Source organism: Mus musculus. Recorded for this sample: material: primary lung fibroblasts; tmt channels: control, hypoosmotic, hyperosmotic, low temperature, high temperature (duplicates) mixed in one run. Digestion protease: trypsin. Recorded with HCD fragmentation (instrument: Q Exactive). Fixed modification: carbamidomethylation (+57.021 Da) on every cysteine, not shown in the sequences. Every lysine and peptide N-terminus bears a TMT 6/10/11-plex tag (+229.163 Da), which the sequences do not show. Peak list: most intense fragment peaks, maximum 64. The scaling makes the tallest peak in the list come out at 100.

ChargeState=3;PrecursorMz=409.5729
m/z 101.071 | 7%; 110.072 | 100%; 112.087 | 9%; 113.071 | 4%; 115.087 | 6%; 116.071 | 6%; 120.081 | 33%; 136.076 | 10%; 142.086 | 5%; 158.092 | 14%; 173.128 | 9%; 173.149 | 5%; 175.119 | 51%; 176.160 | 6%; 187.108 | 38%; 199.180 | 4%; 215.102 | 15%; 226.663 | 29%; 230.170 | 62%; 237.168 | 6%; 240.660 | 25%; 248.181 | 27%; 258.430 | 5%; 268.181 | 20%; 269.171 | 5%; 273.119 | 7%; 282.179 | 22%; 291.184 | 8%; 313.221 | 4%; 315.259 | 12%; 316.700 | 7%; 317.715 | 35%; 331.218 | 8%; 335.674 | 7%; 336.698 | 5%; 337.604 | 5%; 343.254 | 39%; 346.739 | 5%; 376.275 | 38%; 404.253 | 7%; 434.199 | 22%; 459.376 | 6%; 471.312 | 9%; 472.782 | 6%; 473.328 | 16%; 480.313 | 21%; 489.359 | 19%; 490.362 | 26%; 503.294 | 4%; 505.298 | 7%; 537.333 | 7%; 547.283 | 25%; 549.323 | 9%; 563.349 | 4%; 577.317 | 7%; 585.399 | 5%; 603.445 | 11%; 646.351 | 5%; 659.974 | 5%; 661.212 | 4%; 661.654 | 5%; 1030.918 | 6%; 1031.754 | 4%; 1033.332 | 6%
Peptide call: LHTVLGSDR
Probability: 99%
Other candidates: none found
Monoisotopic mass: 1225.6982 Da
Precursor error: -1.1 ppm
Share of listed intensity explained: 45%
Protein's organism: Mus musculus
Precursor neutral mass: 1225.697 Da
Matched peaks:
m/z 101.071 | 7% = ?; 110.072 | 100% = Imm-H; 112.087 | 9% = Imm-R-17; 113.071 | 4% = ?; 115.087 | 6% = ?; 116.071 | 6% = ?; 120.081 | 33% = ?; 136.076 | 10% = ?; 142.086 | 5% = ?; 158.092 | 14% = y1-17; 173.128 | 9% = ?; 173.149 | 5% = ?; 175.119 | 51% = y1; 176.160 | 6% = ?; 187.108 | 38% = ?; 199.180 | 4% = ?; 215.102 | 15% = ?; 226.663 | 29% = ?; 230.170 | 62% = intact tag; 237.168 | 6% = ?; 240.660 | 25% = b2(2+); 248.181 | 27% = ?; 258.430 | 5% = ?; 268.181 | 20% = ?; 269.171 | 5% = ?; 273.119 | 7% = y2-17; 282.179 | 22% = b3-18(2+); 291.184 | 8% = b3(2+); 313.221 | 4% = ?; 315.259 | 12% = a1; 316.700 | 7% = ?; 317.715 | 35% = ?; 331.218 | 8% = ?; 335.674 | 7% = ?; 336.698 | 5% = ?; 337.604 | 5% = ?; 343.254 | 39% = b1; 346.739 | 5% = ?; 376.275 | 38% = ?; 404.253 | 7% = ?; 434.199 | 22% = y4; 459.376 | 6% = ?; 471.312 | 9% = ?; 472.782 | 6% = ?; 473.328 | 16% = ?; 480.313 | 21% = b2; 489.359 | 19% = ?; 490.362 | 26% = ?; 503.294 | 4% = ?; 505.298 | 7% = ?; 537.333 | 7% = ?; 547.283 | 25% = y5; 549.323 | 9% = ?; 563.349 | 4% = b3-18; 577.317 | 7% = ?; 585.399 | 5% = ?; 603.445 | 11% = ?; 646.351 | 5% = y6; 659.974 | 5% = ?; 661.212 | 4% = ?; 661.654 | 5% = ?; 1030.918 | 6% = ?; 1031.754 | 4% = ?; 1033.332 | 6% = ?